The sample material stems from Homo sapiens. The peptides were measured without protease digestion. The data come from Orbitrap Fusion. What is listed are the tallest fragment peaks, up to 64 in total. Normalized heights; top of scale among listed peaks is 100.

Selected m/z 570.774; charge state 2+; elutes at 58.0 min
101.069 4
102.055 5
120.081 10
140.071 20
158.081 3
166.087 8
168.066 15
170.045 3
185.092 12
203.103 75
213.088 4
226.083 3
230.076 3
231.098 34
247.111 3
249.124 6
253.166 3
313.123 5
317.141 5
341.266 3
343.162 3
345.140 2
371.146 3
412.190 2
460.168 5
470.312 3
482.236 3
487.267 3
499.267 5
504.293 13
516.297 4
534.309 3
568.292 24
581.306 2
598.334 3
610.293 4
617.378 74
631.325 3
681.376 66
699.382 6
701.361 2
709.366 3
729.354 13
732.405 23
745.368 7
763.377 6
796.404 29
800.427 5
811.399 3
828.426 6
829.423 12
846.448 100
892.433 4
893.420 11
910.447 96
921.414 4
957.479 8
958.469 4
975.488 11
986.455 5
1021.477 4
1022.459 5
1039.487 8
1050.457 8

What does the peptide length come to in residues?
The peptide is 9 residues long.

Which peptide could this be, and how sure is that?
TENDIRVM(ox)F
Chance of being right: 99%

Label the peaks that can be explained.
166.087	y(1)
313.123	y(2)
412.190	y(3)
568.292	y(4)
681.376	y(5)
796.404	y(6)
910.447	y(7)
1039.487	y(8)
231.098	b(2)
345.140	b(3)
460.168	b(4)
729.354	b(6)
828.426	b(7)
249.124	y(2)-64
504.293	y(4)-64
617.378	y(5)-64
732.405	y(6)-64
846.448	y(7)-64
892.433	y(7)-18
893.420	y(7)-17
975.488	y(8)-64
1021.477	y(8)-18
1022.459	y(8)-17
213.088	b(2)-18
811.399	b(7)-17
203.103	a(2)
701.361	a(6)
800.427	a(7)
230.076	int(ND)
247.111	int(VM(ox))
343.162	int(NDI)
499.267	int(NDIR)
516.297	int(IRVM(ox))
102.055	imm. E
120.081	imm. F